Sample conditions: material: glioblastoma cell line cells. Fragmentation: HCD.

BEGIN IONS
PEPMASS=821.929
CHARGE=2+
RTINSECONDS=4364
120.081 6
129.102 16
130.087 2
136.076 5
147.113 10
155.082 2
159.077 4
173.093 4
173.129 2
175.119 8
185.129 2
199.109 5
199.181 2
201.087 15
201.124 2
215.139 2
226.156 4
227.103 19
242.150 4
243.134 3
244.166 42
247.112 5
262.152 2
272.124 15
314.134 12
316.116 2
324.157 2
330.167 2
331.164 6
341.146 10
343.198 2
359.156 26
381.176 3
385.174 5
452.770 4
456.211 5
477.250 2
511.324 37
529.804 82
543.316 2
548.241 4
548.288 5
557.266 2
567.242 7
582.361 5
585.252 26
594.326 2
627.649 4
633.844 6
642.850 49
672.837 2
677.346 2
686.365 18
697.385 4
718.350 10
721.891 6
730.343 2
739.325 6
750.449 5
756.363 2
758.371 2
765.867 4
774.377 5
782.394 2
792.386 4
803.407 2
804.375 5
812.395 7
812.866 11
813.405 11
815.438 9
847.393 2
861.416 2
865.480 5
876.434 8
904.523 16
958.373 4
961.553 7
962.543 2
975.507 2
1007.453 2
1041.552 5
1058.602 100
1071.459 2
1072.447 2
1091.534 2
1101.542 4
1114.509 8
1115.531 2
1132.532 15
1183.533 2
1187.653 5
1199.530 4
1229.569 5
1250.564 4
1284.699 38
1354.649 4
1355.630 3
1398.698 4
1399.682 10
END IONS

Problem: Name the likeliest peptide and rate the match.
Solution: AEASPEPGPGPAAPGLPK
Reliability: 99%
Next best: none close

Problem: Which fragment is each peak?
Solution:
mz,ion
129.102,y1-H2O+
130.087,y1-NH3+
147.113,y1+
155.082,int. PG
159.077,int. AS
173.093,a2+
199.109,int. PE-CO
201.087,b2+
226.156,y2-H2O+
227.103,int. PE
244.166,y2+
272.124,b3+
314.134,int. SPE
324.157,int. PEP
331.164,a4+
341.146,b4-H2O+
359.156,b4+
381.176,int. PEPG
385.174,int. EASP
452.770,y10++
456.211,b5+
511.324,y5+
529.804,y12++
567.242,b6-H2O+
582.361,y6+
585.252,b6+
594.326,y13++
633.844,y14-H2O++
642.850,y14++
686.365,y15++
721.891,y16++
739.325,b8+
750.449,y8+
813.405,parent-NH3++
904.523,y10+
961.553,y11+
1058.602,y12+
1114.509,b13-H2O+
1132.532,b13+
1187.653,y13+
1229.569,b14+
1284.699,y14+
1399.682,b16+